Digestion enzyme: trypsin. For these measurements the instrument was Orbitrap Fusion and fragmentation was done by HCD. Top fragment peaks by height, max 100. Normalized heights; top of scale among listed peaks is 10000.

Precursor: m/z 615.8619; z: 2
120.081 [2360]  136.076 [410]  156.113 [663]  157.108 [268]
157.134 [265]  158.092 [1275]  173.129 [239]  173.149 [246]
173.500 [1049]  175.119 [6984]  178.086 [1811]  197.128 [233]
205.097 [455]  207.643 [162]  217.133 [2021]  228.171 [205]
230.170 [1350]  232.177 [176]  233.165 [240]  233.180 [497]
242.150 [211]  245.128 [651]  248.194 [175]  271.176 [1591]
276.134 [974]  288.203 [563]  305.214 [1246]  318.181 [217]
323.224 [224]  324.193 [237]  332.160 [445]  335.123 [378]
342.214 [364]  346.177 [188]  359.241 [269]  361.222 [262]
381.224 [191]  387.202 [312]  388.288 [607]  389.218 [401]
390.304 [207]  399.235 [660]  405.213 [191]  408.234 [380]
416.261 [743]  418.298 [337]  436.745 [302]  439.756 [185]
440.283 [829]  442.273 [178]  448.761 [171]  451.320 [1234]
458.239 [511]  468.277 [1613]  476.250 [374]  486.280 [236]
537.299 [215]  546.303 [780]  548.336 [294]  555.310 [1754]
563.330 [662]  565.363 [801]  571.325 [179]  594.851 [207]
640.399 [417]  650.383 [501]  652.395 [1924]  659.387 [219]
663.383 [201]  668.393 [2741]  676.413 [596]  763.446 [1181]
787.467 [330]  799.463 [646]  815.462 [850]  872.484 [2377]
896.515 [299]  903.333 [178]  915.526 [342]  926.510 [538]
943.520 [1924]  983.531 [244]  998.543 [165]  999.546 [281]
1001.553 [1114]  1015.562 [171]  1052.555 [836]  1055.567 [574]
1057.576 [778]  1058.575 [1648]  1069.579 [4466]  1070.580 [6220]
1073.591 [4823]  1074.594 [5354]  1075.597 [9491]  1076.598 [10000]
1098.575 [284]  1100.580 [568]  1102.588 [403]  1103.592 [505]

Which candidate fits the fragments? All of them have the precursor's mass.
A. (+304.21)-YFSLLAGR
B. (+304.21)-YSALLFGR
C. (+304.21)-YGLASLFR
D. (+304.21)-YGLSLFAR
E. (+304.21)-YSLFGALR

Answer: E ((+304.21)-YSLFGALR).

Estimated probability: 0.99
Fragment ions:
mz,ion
120.081,imm(F)
136.076,imm(Y)
157.108,y1-H2O
158.092,y1-NH3
175.119,y1
242.150,internal-GAL
271.176,y2-NH3
276.134,internal-FGA
288.203,y2
305.214,cleaved tag
318.181,internal-LFG
342.214,y3-NH3
359.241,y3
389.218,internal-LFGA
399.235,y4-NH3
405.213,internal-SLFG
416.261,y4
440.283,a1
468.277,b1
537.299,b2-H2O
546.303,y5-NH3
555.310,b2
563.330,y5
640.399,a3
650.383,b3-H2O
659.387,y6-NH3
668.393,b3
676.413,y6
763.446,y7
787.467,a4
815.462,b4
872.484,b5
915.526,a6
943.520,b6